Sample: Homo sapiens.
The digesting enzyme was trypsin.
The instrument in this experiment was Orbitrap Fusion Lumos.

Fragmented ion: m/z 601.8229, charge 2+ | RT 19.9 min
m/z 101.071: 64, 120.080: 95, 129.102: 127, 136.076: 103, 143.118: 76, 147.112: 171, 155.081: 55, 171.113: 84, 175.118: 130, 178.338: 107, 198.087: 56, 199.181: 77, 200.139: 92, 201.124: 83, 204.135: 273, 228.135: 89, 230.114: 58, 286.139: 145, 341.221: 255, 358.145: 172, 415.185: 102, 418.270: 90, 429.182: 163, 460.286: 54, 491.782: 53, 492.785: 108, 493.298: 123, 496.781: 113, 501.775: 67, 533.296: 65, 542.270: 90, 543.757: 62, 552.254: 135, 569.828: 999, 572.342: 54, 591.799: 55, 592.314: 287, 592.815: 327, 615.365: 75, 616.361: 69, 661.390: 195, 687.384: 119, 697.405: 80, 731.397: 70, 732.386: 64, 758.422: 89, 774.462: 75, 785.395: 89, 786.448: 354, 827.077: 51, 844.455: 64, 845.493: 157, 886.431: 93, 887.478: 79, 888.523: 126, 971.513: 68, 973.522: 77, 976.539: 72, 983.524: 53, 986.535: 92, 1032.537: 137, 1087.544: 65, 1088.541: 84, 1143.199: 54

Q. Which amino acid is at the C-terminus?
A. K, lysine.

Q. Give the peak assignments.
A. [(101.071, "imm(Q)"), (129.102, "y1-18"), (147.112, "y1"), (204.135, "y2"), (358.145, "b3"), (418.270, "y4"), (429.182, "b4"), (496.781, "y9(2+)"), (533.296, "y5"), (542.270, "b5"), (569.828, "prec-64(2+)"), (592.815, "prec-18(2+)"), (661.390, "y6"), (774.462, "y7"), (785.395, "b7"), (845.493, "y8"), (886.431, "b8")]

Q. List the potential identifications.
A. (pyro)-QVM(ox)ALKDTIGK (confidence 90%)